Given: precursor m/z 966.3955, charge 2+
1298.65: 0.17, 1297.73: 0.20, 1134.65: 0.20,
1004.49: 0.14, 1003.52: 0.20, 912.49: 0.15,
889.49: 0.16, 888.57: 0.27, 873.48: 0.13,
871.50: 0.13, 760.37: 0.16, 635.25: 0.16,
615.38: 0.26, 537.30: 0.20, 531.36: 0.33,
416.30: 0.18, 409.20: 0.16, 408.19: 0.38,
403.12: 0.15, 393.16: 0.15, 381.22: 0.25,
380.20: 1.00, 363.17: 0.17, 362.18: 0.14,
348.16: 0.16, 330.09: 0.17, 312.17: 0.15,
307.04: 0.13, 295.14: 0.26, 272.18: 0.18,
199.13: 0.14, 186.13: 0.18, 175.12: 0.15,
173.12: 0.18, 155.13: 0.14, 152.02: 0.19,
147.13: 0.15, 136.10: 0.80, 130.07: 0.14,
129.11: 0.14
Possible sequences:
* [Gln->pyro-Glu]-QNS[Phospho]LEYMDQNDDRLK - secure
Modifications: cyclisation to pyroglutamate on the N-terminus and phosphorylation on S3 | Chemical formula: C76H119N22O33PS | Theoretical neutral mass: 1930.7768 Da | Error: -0.2 ppm | Cleavages seen: 9 of 14 | Protein match: Hepatic and glial cell adhesion molecule (Hepacam, Q640R3) | Precursor neutral mass: 1930.776 Da
Assigned peaks: 136.10 [imm Y], 408.19 [b4-H3PO4], 531.36 [y4], 888.57 [y7], 295.14 [b3-H3PO4], 1003.52 [y8], 1297.73 [y10], 537.30 [b5-H3PO4], 1134.65 [y9], 416.30 [y3], 1298.65 [y10 isotope], 760.37 [y6], 889.49 [y7 isotope], 635.25 [b5], 147.13 [y1], 393.16 [b3], 130.07 [y1-NH3], 1004.49 [y8 isotope], 129.11 [y1-H2O], 871.50 [y7-NH3]

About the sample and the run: This sample is of Mus musculus origin. Which instrument? Orbitrap Fusion Lumos. Fragment tolerance: 0.5 m/z.